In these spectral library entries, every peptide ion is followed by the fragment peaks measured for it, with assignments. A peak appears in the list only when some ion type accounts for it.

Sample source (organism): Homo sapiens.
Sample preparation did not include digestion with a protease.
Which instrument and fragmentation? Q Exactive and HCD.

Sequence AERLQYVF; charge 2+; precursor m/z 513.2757
MZ:72.082 i:100 id:imm V,
MZ:84.045 i:7 id:imm E-H2O,
MZ:86.097 i:78 id:imm L/I,
MZ:101.071 i:4 id:imm Q,
MZ:102.055 i:12 id:imm E,
MZ:120.081 i:45 id:imm F,
MZ:136.076 i:38 id:imm Y,
MZ:166.086 i:52 id:y1,
MZ:173.092 i:8 id:a2,
MZ:201.087 i:9 id:b2,
MZ:235.144 i:9 id:int YV-CO,
MZ:263.138 i:4 id:int YV,
MZ:265.154 i:8 id:y2,
MZ:299.668 i:8 id:b5^2+,
MZ:357.184 i:3 id:b3,
MZ:381.201 i:7 id:b6^2+,
MZ:570.333 i:3 id:a5,
MZ:598.331 i:30 id:b5,
MZ:733.400 i:18 id:a6,
MZ:761.394 i:68 id:b6,
MZ:825.454 i:4 id:y6,
MZ:832.467 i:18 id:a7,
MZ:860.461 i:29 id:b7
Confidence in the match: 98%

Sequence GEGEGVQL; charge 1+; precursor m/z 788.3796
MZ:72.081 i:68 id:imm V,
MZ:86.097 i:89 id:imm L/I,
MZ:101.071 i:23 id:imm Q,
MZ:132.102 i:28 id:y1,
MZ:187.072 i:41 id:b2,
MZ:242.150 i:54 id:y2-H2O,
MZ:244.092 i:52 id:b3,
MZ:260.161 i:100 id:y2,
MZ:355.124 i:22 id:b4-H2O,
MZ:501.229 i:62 id:a6,
MZ:511.215 i:69 id:b6-H2O,
MZ:529.224 i:46 id:b6,
MZ:639.271 i:28 id:b7-H2O,
MZ:657.282 i:29 id:b7
Confidence in the match: 85%
Competing matches: ENVADQI 5%

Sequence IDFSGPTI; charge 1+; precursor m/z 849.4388
MZ:70.066 i:19 id:imm P,
MZ:86.097 i:43 id:imm L/I,
MZ:120.081 i:29 id:imm F,
MZ:132.102 i:7 id:y1,
MZ:155.082 i:8 id:int GP,
MZ:171.113 i:6 id:int PT-CO,
MZ:199.108 i:24 id:int PT,
MZ:215.139 i:15 id:y2-H2O,
MZ:229.118 i:9 id:b2,
MZ:233.149 i:11 id:y2,
MZ:235.108 i:6 id:int FS,
MZ:256.129 i:18 id:int GPT,
MZ:263.103 i:5 id:int DF,
MZ:312.191 i:14 id:y3-H2O,
MZ:330.202 i:100 id:y3,
MZ:343.161 i:9 id:int SGPT,
MZ:369.213 i:19 id:y4-H2O,
MZ:376.186 i:8 id:b3,
MZ:387.224 i:37 id:y4,
MZ:407.156 i:5 id:int DFSG,
MZ:456.247 i:13 id:y5-H2O,
MZ:463.218 i:6 id:b4,
MZ:474.256 i:21 id:y5,
MZ:492.247 i:5 id:a5,
MZ:520.241 i:9 id:b5,
MZ:603.318 i:7 id:y6-H2O,
MZ:621.324 i:13 id:y6,
MZ:700.331 i:9 id:b7-H2O,
MZ:718.340 i:7 id:b7,
MZ:831.425 i:7 id:p-H2O
Confidence in the match: 99%

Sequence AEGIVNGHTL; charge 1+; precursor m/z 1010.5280
MZ:72.082 i:9 id:imm V,
MZ:86.097 i:15 id:imm L/I,
MZ:110.071 i:14 id:imm H,
MZ:132.102 i:4 id:y1,
MZ:195.088 i:5 id:int GH,
MZ:239.114 i:4 id:int HT,
MZ:309.131 i:8 id:int NGH,
MZ:343.198 i:9 id:a4,
MZ:352.199 i:14 id:y3-H2O,
MZ:370.209 i:30 id:y3,
MZ:371.199 i:9 id:b4,
MZ:409.219 i:17 id:y4-H2O,
MZ:410.179 i:5 id:int NGHT,
MZ:427.231 i:20 id:y4,
MZ:523.265 i:15 id:y5-H2O,
MZ:541.275 i:48 id:y5,
MZ:622.331 i:8 id:y6-H2O,
MZ:640.344 i:32 id:y6,
MZ:641.331 i:9 id:b7,
MZ:750.390 i:37 id:a8,
MZ:761.362 i:10 id:b8-NH3,
MZ:778.382 i:68 id:b8,
MZ:792.443 i:3 id:y8-H2O,
MZ:810.451 i:19 id:y8,
MZ:851.439 i:8 id:a9,
MZ:861.422 i:14 id:b9-H2O,
MZ:862.397 i:9 id:b9-NH3,
MZ:879.432 i:69 id:b9,
MZ:992.516 i:100 id:p-H2O,
MZ:993.507 i:61 id:p-NH3
Confidence in the match: 99%

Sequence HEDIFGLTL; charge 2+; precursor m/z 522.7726
MZ:74.061 i:31 id:imm T,
MZ:84.045 i:4 id:imm E-H2O,
MZ:86.097 i:100 id:imm L/I,
MZ:102.055 i:11 id:imm E,
MZ:110.072 i:13 id:imm H,
MZ:120.081 i:13 id:imm F,
MZ:132.102 i:42 id:y1,
MZ:215.139 i:11 id:y2-H2O,
MZ:233.150 i:46 id:y2,
MZ:267.108 i:6 id:b2,
MZ:328.224 i:4 id:y3-H2O,
MZ:382.136 i:6 id:b3,
MZ:385.244 i:4 id:y4-H2O,
MZ:457.225 i:12 id:b8^2+,
MZ:495.220 i:10 id:b4,
MZ:513.767 i:15 id:p-H2O^2+,
MZ:642.288 i:7 id:b5,
MZ:699.309 i:36 id:b6,
MZ:784.398 i:12 id:a7,
MZ:794.386 i:4 id:b7-H2O,
MZ:812.393 i:30 id:b7,
MZ:895.432 i:7 id:b8-H2O,
MZ:913.449 i:5 id:b8
Confidence in the match: 99%